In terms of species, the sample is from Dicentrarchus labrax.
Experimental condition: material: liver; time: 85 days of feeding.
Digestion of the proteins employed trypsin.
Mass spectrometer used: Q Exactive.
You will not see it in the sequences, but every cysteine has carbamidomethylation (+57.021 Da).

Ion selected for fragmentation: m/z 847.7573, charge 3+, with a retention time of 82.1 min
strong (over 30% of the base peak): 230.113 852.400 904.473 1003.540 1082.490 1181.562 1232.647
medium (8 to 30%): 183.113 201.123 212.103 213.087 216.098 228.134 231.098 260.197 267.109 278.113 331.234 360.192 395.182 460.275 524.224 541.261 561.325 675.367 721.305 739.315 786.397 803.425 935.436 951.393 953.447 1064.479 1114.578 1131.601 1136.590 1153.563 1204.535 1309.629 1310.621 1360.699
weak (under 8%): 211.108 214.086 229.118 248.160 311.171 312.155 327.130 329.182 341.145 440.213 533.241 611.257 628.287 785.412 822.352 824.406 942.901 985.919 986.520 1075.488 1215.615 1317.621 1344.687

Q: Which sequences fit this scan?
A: AWHESQITEVQTQVTQNTEALK, secure

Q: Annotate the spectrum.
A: y8 (904.473) | y9 (1003.540) | b9 (1082.490) | b7 (852.400) | y11 (1232.647) | int(QT) (230.113) | b10 (1181.562) | b6 (739.315) | y10 (1131.601) | y6 (675.367) | b9-H2O (1064.479) | b8-H2O (935.436) | y7 (803.425) | int(QT-H2O) (212.103) | b3 (395.182) | y3 (331.234) | b4 (524.224) | int(VQ) (228.134) | int(TE-H2O) (213.087) | y7-NH3 (786.397) | int(VT-H2O) (183.113) | y4 (460.275) | b8 (953.447) | y10-NH3 (1114.578) | int(TE) (231.098) | int(VT) (201.123) | b6-H2O (721.305) | int(HE) (267.109) | int(SQ) (216.098) | y5 (561.325) | y12 (1360.699) | y2 (260.197) | a10 (1153.563) | int(EV-H2O) (211.108) | a7 (824.406) | y6-H2O 2+ (329.182) | y9-NH3 (986.520) | int(EV) (229.118) | y11-NH3 (1215.615) | y7-H2O (785.412) | b5 (611.257)

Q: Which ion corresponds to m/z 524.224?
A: The ion observed at m/z 524.224 is b4. It represents the first 4 residues (AWHE), charge 1+.

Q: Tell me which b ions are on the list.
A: b3, b4, b5, b6, b7, b8, b9 and b10.